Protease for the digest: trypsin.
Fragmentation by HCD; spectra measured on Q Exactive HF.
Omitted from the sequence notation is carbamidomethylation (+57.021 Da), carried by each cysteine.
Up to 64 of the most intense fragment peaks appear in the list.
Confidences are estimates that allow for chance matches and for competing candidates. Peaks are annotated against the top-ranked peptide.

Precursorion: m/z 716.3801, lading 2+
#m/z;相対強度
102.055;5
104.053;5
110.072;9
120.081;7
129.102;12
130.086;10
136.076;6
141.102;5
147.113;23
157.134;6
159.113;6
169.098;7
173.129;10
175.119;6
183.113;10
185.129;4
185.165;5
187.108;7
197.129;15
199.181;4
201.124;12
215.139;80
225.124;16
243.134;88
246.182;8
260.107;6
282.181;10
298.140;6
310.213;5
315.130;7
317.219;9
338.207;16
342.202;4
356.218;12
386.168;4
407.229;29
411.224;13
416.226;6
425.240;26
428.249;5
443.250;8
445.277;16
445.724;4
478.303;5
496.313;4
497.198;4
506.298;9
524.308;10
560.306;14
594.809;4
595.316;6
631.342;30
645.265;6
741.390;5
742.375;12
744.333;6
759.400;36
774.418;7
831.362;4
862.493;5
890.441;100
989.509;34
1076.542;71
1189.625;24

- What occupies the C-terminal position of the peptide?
  Lysine, written K.

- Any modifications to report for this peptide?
  No, there is none to report.

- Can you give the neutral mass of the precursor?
  1430.746 Da, found by subtracting 1.00728 from the m/z and multiplying the difference by 2.

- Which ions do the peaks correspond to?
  {"147.113": "y1", "246.182": "y2", "317.219": "y3", "445.277": "y4", "560.306": "y5", "631.342": "y6", "759.400": "y7", "890.441": "y8", "445.724": "y8++", "989.509": "y9", "1076.542": "y10", "1189.625": "y11", "595.316": "y11++", "243.134": "b2", "356.218": "b3", "443.250": "b4", "129.102": "y1-H2O", "130.086": "y1-NH3", "428.249": "y4-NH3", "741.390": "y7-H2O", "742.375": "y7-NH3", "225.124": "b2-H2O", "338.207": "b3-H2O", "425.240": "b4-H2O", "524.308": "b5-H2O", "102.055": "a1", "215.139": "a2", "159.113": "internal SV-CO", "169.098": "internal SV-H2O", "173.129": "internal LS-CO", "183.113": "internal LS-H2O", "187.108": "internal SV", "201.124": "internal LS", "260.107": "internal MQ", "315.130": "internal QAD", "386.168": "internal ADQA", "104.053": "immonium M"}

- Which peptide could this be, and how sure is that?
  ELLSVMQADQAVK 99%

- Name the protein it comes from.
  DUF2059 domain-containing protein (H16_A0790, Q0KDI4), residues 37 to 49.

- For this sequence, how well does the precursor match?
  Since the calculated m/z is 716.3792, the error works out to +1.2 ppm.

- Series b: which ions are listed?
  b2, b3 and b4.